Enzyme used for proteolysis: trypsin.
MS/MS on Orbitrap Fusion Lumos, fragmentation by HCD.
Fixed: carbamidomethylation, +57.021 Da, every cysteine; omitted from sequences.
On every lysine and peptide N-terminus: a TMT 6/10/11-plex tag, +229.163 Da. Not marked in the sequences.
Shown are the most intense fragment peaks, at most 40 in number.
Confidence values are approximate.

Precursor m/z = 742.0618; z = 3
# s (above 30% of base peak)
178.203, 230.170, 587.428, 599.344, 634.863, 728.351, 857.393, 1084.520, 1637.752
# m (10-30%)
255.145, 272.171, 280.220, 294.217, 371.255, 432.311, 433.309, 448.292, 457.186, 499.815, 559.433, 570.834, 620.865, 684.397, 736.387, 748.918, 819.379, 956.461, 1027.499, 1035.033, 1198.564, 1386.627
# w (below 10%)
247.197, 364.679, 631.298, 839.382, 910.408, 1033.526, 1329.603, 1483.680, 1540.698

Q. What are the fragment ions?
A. 230.170: intact tag, 255.145: y2-NH3, 272.171: y2, 294.217: b1(2+), 364.679: y6(2+), 371.255: b3(2+), 448.292: b5(2+), 457.186: int(PCAQ), 559.433: a1, 570.834: b7(2+), 587.428: b1, 599.344: b8(2+), 631.298: y5, 634.863: b9(2+), 684.397: b10(2+), 728.351: y6, 736.387: precursor-NH3(3+), 748.918: b11(2+), 819.379: y16(2+), 839.382: y7-H2O, 857.393: y7, 956.461: y8, 1027.499: y9, 1084.520: y10, 1198.564: y11, 1329.603: y12, 1386.627: y13, 1483.680: y14, 1540.698: y15, 1637.752: y16

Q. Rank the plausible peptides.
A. KPGPGMNGAVEPCAQPR, 0.99